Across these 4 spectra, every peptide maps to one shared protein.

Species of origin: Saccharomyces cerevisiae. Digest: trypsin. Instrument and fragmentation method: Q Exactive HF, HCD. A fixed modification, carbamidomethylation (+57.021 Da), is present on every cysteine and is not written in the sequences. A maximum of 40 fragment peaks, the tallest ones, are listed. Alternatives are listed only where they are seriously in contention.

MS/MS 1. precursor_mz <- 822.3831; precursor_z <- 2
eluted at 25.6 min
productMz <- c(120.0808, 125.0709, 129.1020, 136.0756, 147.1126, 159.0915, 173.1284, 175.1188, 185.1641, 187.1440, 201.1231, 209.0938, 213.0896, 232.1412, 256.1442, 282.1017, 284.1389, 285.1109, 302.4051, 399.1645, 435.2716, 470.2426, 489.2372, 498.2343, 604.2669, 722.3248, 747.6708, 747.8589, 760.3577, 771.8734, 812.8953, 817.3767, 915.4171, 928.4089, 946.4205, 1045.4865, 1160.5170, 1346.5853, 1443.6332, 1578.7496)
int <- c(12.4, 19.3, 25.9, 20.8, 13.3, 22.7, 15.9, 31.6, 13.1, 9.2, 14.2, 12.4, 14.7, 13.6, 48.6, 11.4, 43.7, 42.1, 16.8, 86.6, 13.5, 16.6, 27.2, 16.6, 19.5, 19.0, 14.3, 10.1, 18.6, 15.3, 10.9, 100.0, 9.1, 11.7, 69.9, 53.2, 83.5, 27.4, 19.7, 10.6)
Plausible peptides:
1) VTPWDVEGGVDEQGR - 0.99
Peak identities:
817.3767 y8
399.1645 internal-PWD
1160.5170 y11
946.4205 y9
1045.4865 y10
256.1442 internal-PW-CO
284.1389 internal-PW
175.1188 y1
1346.5853 y12
489.2372 y4
159.0915 imm(W)
1443.6332 y13
604.2669 y5
722.3248 y13²⁺
760.3577 y7
498.2343 internal-PWDV
173.1284 a2
201.1231 b2
232.1412 y2
928.4089 y9-H2O

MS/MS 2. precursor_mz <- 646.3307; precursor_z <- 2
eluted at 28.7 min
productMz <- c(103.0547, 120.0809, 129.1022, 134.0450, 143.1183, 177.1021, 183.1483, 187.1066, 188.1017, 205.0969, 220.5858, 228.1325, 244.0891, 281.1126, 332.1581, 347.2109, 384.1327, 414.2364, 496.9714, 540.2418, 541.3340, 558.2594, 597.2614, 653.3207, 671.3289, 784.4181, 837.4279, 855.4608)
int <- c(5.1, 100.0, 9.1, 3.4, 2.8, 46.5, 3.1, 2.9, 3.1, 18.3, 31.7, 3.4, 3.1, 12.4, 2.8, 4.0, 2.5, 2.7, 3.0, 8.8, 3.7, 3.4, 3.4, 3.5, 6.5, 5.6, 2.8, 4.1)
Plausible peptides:
1) ENAKDIIAVGFD - 0.99
Peak identities:
120.0809 imm(F)
177.1021 internal-GF-CO
205.0969 internal-GF
281.1126 y2
540.2418 b5-H2O
671.3289 b6
784.4181 b7
855.4608 b8
653.3207 b6-H2O
134.0450 y1
558.2594 b5
228.1325 internal-AVG
244.0891 b2

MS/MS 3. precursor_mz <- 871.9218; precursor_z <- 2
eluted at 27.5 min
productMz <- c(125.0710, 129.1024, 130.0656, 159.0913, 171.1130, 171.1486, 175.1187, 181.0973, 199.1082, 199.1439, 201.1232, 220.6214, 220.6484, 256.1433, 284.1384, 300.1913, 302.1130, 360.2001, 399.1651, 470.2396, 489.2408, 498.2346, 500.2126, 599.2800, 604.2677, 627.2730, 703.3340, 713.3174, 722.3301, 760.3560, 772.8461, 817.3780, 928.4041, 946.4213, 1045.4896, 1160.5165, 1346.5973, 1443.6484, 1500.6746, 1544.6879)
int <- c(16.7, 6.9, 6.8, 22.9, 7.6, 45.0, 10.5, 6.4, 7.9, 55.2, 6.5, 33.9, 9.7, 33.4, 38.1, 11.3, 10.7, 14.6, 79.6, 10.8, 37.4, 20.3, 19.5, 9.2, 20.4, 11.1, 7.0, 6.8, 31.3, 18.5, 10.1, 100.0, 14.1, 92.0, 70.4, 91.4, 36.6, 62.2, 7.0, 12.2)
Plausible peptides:
1) VVTPWDVEGGVDEQGR - 0.99
Peak identities:
817.3780 y8
946.4213 y9
1160.5165 y11
399.1651 internal-PWD
1045.4896 y10
1443.6484 y13
199.1439 b2
171.1486 a2
284.1384 internal-PW
489.2408 y4
1346.5973 y12
256.1433 internal-PW-CO
722.3301 y13²⁺
159.0913 imm(W)
604.2677 y5
498.2346 internal-PWDV
500.2126 internal-TPWD
760.3560 y7
360.2001 y3
928.4041 y9-H2O
1544.6879 y14
300.1913 b3
627.2730 internal-PWDVE
302.1130 internal-WD
175.1187 y1
772.8461 y14²⁺
199.1082 internal-TP
171.1130 internal-TP-CO
703.3340 y6
713.3174 y13-H2O²⁺
201.1232 internal-VT
181.0973 internal-TP-H2O

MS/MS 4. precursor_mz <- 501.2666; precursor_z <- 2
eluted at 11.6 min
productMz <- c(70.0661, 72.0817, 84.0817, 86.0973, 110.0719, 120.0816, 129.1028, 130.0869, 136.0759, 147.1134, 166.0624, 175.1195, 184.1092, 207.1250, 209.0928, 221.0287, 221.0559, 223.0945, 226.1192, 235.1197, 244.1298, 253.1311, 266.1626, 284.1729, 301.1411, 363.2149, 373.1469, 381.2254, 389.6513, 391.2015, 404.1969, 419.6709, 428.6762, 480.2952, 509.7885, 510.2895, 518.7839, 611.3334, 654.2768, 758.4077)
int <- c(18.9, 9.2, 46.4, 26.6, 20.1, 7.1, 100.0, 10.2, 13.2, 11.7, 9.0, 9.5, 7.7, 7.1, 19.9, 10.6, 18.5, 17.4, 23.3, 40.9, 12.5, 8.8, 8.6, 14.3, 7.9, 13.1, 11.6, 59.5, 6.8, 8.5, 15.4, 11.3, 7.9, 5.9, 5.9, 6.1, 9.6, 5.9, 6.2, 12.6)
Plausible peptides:
1) DKFMVPHK - 0.99
Peak identities:
129.1028 y1-H2O
381.2254 y3
84.0817 imm(K-NH3)
226.1192 b2-H2O
110.0719 imm(H)
70.0661 imm(P)
284.1729 y2
363.2149 y3-H2O
758.4077 y6
244.1298 b2
147.1134 y1
130.0869 y1-NH3
72.0817 imm(V)
266.1626 y2-H2O
391.2015 b3
120.0816 imm(F)
480.2952 y4
611.3334 y5

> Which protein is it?
Tryptophan--tRNA ligase, cytoplasmic (WRS1, Q12109).

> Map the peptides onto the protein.
VVTPWDVEGGVDEQGR (26-41), VTPWDVEGGVDEQGR (27-41), ENAKDIIAVGFD (165-176), DKFMVPHK (404-411).

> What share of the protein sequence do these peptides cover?
Residues covered: 36; residues in the protein: 432; coverage: 8%.